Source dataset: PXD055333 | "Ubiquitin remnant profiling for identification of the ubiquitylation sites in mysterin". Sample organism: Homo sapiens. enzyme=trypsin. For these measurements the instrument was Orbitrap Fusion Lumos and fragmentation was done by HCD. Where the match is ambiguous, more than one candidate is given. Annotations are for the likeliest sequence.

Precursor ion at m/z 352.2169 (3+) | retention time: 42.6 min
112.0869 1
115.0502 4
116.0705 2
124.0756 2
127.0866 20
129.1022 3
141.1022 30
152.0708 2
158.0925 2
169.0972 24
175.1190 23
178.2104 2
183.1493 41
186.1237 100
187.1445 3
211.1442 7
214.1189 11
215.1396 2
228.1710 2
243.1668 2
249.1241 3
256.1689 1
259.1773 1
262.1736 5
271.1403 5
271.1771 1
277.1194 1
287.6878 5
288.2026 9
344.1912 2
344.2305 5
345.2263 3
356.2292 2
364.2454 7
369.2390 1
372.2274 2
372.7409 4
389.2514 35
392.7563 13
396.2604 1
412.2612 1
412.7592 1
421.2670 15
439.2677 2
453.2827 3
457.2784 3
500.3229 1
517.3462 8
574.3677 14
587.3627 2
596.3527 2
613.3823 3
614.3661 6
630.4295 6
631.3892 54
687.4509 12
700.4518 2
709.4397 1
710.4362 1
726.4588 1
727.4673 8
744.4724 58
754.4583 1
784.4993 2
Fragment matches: 175.12 (y1 +R), 288.20 (y2 +I), 389.25 (y3 +T), 631.39 (y4 +K(gg)), 744.47 (y5 +L), 372.74 (y5++), 421.27 (y6++ +P), 214.12 (b2 +NV), 158.09 (y1-NH3), 271.18 (y2-NH3), 372.23 (y3-NH3), 613.38 (y4-H2O), 614.37 (y4-NH3), 726.46 (y5-H2O), 412.26 (y6-H2O++), 186.12 (a2), 183.15 (internal-PL-CO), 187.14 (internal-TI-CO), 211.14 (internal-PL), 215.14 (internal-TI), 344.19 (internal-K(gg)T), 356.23 (internal-LK(gg)), 439.27 (internal-LK(gg)T-H2O), 453.28 (internal-PLK(gg)), 457.28 (internal-LK(gg)T), 112.09 (imm(R-NH3))
Best hit: NVPLK(gg)TIR, very high
Modifications: a diglycine remnant of ubiquitin on K5 | Explained intensity: 66% | Bond coverage: 6 of 7 | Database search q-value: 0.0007 | Protein: E3 ubiquitin-protein ligase RNF213 (RNF213, Q63HN8) | Species: Homo sapiens | Neutral mass: 1053.629 Da